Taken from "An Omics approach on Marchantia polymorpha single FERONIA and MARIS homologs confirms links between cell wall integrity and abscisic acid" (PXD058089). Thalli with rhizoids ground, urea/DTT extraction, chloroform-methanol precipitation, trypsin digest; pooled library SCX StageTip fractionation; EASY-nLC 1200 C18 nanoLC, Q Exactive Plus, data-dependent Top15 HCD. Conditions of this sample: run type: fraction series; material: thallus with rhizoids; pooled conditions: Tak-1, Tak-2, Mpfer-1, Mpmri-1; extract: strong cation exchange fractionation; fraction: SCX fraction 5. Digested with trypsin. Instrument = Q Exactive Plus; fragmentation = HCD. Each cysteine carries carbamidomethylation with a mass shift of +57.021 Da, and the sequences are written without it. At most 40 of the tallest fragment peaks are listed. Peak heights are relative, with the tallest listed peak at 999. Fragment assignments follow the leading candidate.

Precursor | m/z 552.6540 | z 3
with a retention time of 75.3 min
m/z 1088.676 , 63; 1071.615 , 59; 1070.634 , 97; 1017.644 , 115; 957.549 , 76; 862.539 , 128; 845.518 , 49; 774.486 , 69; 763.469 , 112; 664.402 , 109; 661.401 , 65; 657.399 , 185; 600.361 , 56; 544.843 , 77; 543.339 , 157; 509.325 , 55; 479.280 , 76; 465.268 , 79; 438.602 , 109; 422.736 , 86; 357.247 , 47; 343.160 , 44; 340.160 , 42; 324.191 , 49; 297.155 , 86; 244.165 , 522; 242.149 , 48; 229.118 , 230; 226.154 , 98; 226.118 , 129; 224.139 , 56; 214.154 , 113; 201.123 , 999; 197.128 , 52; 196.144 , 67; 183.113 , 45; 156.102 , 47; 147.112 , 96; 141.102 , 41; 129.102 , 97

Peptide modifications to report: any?
Nope.

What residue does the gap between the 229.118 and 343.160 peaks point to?
The separation is 114.042, consistent with asparagine (N) at residue mass 114.043.

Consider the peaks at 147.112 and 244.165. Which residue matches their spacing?
Between the peaks lies a gap of 97.053, matching proline (P), for which the residue mass is 97.053.

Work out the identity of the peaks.
- y1-H2O, 129.102
- y1, 147.112
- a2, 201.123
- int. PQ, 226.118
- y2-H2O, 226.154
- b2, 229.118
- y2, 244.165
- int. PQA, 297.155
- int. NPQ, 340.160
- b3, 343.160
- y3, 357.247
- y12^3+, 438.602
- y9^2+, 509.325
- y10^2+, 544.843
- y11-NH3^2+, 600.361
- y12^2+, 657.399
- int. PTHIVI, 661.401
- y9, 1017.644
- y10, 1088.676

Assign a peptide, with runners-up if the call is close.
DINPQAPTHIVIIPK
Confidence in the match: 99%
Other contenders: nothing close